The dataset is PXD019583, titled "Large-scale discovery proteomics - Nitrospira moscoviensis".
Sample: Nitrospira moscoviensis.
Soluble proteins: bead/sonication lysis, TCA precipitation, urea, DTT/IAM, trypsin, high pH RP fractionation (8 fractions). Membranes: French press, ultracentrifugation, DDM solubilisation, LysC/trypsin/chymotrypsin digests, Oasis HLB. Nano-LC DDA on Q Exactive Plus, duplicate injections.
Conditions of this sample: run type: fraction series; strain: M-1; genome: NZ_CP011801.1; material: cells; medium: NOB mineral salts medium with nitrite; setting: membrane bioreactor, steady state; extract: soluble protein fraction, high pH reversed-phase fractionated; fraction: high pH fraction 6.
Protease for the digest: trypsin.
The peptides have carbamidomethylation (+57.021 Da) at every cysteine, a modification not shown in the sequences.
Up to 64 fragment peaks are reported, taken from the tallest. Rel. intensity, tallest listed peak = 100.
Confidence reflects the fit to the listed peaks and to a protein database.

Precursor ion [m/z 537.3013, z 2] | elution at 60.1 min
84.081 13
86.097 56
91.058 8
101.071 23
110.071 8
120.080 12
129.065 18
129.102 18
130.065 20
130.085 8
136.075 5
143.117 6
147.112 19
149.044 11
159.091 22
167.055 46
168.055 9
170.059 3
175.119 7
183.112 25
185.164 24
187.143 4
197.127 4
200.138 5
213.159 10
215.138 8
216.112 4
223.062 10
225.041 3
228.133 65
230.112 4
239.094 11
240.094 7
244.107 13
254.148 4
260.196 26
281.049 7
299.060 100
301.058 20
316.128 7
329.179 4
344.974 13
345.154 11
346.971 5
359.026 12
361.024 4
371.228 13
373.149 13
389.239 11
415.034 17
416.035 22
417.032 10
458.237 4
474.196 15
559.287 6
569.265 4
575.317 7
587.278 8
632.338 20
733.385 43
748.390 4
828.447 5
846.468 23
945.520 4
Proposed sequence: GAVLTGWELK
Confidence: very high
Mods: none
Share of listed intensity explained: 46%
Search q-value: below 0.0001
Protein match: Membrane protein insertase YidC (oxaA, A0A0K2G780)
Measured neutral mass: 1072.588 Da
Fragment annotation: 84.08 -> imm K-17; 86.10 -> imm L/I; 101.07 -> a2; 129.07 -> b2; 129.10 -> y1-18; 130.09 -> y1-17; 147.11 -> y1; 159.09 -> imm W; 200.14 -> a3; 228.13 -> b3; 260.20 -> y2; 345.15 -> int. TGW; 371.23 -> y3-18; 373.15 -> int. GWE; 389.24 -> y3; 458.24 -> int. LTGW; 474.20 -> int. TGWE; 575.32 -> y4; 632.34 -> y5; 733.39 -> y6; 846.47 -> y7